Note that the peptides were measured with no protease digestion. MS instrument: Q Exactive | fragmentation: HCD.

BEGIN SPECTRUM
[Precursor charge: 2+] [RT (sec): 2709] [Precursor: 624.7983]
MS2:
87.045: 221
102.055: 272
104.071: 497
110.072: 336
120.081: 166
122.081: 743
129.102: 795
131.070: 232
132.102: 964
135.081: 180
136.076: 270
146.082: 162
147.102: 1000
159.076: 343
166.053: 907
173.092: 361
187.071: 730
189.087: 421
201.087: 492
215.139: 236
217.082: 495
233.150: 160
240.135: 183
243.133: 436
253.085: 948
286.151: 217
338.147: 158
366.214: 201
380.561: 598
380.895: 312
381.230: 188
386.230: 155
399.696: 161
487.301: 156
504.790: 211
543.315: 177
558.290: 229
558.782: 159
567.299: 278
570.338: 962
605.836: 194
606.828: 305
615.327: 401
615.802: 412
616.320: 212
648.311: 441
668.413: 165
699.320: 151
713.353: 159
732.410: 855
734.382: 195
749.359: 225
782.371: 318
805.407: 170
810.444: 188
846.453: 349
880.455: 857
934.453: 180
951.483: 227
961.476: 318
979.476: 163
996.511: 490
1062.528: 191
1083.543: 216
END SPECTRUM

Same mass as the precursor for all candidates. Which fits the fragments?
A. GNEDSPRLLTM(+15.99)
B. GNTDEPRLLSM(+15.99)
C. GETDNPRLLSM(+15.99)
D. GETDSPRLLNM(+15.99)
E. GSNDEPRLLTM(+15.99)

Answer: C

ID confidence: near certain, 99%
Ions assigned: y1 = 166.05 | y2 = 253.09 | y6 = 732.41 | y7 = 846.45 | y8 = 961.48 | y9 = 1062.53 | b2 = 187.07 | b9 = 996.51 | b10 = 1083.54 | y2-CH4SO = 189.09 | y6-CH4SO = 668.41 | b9-NH3 = 979.48 | a2 = 159.08 | Imm-E = 102.06